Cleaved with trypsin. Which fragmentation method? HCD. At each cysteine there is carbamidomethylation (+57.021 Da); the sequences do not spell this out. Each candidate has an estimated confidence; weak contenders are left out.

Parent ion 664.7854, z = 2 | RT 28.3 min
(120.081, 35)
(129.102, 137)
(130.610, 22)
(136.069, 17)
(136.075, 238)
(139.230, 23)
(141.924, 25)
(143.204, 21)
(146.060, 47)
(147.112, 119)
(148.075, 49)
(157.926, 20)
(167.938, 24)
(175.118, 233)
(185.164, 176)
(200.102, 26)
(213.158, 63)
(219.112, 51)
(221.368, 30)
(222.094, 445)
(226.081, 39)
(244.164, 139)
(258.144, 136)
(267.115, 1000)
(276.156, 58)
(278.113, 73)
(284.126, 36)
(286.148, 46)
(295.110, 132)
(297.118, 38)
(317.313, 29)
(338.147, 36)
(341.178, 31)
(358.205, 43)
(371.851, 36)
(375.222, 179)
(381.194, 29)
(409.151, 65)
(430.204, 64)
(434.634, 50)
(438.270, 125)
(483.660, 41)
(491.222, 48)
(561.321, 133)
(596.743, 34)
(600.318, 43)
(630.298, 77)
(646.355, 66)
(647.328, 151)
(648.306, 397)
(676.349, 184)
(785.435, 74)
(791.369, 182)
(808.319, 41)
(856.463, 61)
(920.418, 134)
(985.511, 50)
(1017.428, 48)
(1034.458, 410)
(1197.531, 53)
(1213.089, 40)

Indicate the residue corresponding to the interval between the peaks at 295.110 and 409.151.
The observed gap, 114.041, agrees with the residue mass of asparagine (N), 114.043.

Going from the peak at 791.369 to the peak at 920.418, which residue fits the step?
Observed 129.049, residue mass 129.043, matched to glutamate (E).

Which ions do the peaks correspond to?
147.112: y1
276.156: y2
375.222: y3
561.321: y5
676.349: y6
791.369: y7
920.418: y8
1034.458: y9
1197.531: y10
295.110: b2
409.151: b3
129.102: y1-H2O
258.144: y2-H2O
1017.428: y9-NH3
267.115: a2
278.113: YN internal
136.075: imm. Y

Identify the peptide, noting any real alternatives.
{"MYNEDDSVVEK": "99%"}

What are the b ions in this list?
b2 and b3.

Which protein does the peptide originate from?
Probable tubulin polyglutamylase TTLL2 (TTLL2, Q9BWV7), residues 464 to 474.

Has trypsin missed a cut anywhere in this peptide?
Zero.